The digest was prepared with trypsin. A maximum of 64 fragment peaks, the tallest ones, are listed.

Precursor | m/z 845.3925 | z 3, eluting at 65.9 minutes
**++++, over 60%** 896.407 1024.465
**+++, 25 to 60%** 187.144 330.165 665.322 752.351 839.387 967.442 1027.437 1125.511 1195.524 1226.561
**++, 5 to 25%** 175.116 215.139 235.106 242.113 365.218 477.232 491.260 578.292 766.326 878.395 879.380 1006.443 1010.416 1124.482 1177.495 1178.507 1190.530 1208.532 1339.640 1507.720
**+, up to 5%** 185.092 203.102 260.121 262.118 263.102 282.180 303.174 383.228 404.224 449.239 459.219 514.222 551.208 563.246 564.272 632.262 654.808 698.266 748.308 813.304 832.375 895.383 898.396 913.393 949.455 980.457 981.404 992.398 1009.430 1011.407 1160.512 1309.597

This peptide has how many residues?
25 residues long.

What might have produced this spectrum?
TLDFSSDFNPAITTGAGSSSSSTQR (0.99)

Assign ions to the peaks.
* 175.116 = y1
* 303.174 = y2
* 404.224 = y3
* 491.260 = y4
* 578.292 = y5
* 665.322 = y6
* 752.351 = y7
* 839.387 = y8
* 896.407 = y9
* 967.442 = y10
* 1024.465 = y11
* 1125.511 = y12
* 1226.561 = y13
* 1339.640 = y14
* 1507.720 = y16
* 1160.512 = y23^2
* 215.139 = b2
* 330.165 = b3
* 477.232 = b4
* 564.272 = b5
* 766.326 = b7
* 913.393 = b8
* 1027.437 = b9
* 1124.482 = b10
* 1195.524 = b11
* 878.395 = y9-H2O
* 879.380 = y9-NH3
* 1006.443 = y11-H2O
* 459.219 = b4-H2O
* 748.308 = b7-H2O
* 895.383 = b8-H2O
* 1009.430 = b9-H2O
* 1010.416 = b9-NH3
* 1178.507 = b11-NH3
* 187.144 = a2
* 449.239 = a4
* 185.092 = int(TT-H2O)
* 203.102 = int(TT)
* 235.106 = int(FS)
* 242.113 = int(TTG-H2O)
* 260.121 = int(TTG)
* 262.118 = int(FN)
* 263.102 = int(DF)
* 282.180 = int(PAI)
* 383.228 = int(PAIT)

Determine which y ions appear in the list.
y1, y2, y3, y4, y5, y6, y7, y8, y9, y10, y11, y12, y13, y14, y16 and y23.

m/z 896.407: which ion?
It is y9 at m/z 896.407: the last 9 residues (GSSSSSTQR), charge 1+.

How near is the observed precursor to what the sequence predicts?
Calculated m/z 845.3929 implies an error of -0.5 ppm.

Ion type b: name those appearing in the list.
b2, b3, b4, b5, b7, b8, b9, b10 and b11.